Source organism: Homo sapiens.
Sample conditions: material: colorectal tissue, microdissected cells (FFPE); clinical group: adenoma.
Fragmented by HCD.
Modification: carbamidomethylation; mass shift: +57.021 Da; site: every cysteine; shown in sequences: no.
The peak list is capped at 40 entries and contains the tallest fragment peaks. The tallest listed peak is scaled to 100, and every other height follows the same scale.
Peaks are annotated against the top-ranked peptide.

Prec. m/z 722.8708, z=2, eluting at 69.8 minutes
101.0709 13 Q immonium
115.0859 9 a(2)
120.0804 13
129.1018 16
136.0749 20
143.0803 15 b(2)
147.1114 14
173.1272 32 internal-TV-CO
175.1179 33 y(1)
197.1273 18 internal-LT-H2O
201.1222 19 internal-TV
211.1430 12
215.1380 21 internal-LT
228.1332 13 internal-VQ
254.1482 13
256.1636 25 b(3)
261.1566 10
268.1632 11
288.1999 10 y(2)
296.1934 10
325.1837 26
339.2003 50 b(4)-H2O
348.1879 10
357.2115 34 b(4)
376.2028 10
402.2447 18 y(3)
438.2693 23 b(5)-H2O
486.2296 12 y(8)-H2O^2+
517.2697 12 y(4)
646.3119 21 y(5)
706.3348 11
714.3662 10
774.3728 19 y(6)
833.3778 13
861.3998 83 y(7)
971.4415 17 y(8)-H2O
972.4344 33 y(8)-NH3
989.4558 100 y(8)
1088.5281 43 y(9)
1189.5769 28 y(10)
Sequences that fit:
- AALTVQSQEDNLR (confident)
PTMs: none | Theoretical neutral mass: 1443.7318 Da | Precursor mass error: -3.3 ppm | Matched intensity: 78% | Bonds covered: 11 of 12 | Species: Homo sapiens | Measured neutral mass: 1443.727 Da